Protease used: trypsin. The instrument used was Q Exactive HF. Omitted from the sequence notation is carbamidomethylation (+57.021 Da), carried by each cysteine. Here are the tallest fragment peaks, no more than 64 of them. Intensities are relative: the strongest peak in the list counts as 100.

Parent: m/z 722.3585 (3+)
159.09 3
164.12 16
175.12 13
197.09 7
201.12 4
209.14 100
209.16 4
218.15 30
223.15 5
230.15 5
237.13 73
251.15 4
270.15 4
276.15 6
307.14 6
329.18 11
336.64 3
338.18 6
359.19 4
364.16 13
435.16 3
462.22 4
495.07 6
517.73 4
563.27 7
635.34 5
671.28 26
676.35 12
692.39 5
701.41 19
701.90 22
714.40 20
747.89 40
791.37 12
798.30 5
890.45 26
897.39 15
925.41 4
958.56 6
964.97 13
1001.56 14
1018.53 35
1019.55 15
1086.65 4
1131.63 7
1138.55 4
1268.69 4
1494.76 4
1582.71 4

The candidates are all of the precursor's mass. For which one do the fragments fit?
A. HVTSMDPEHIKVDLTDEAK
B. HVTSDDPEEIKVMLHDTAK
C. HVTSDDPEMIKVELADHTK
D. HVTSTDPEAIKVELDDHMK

(A)

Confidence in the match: very high
Ion assignments: {"y2": 218.15, "y4": 462.22, "y5": 563.27, "y6": 676.35, "y7": 791.37, "y8": 890.45, "y9": 1018.53, "y10": 1131.63, "y11": 1268.69, "y13": 1494.76, "y13++": 747.89, "y17++": 964.97, "b2": 237.13, "b3": 338.18, "b6": 671.28, "b8": 897.39, "b9++": 517.73, "y2-NH3": 201.12, "y3-H2O": 329.18, "a2": 209.14, "int HI-CO": 223.15, "int HI": 251.15, "int PEH": 364.16, "int TSMD": 435.16}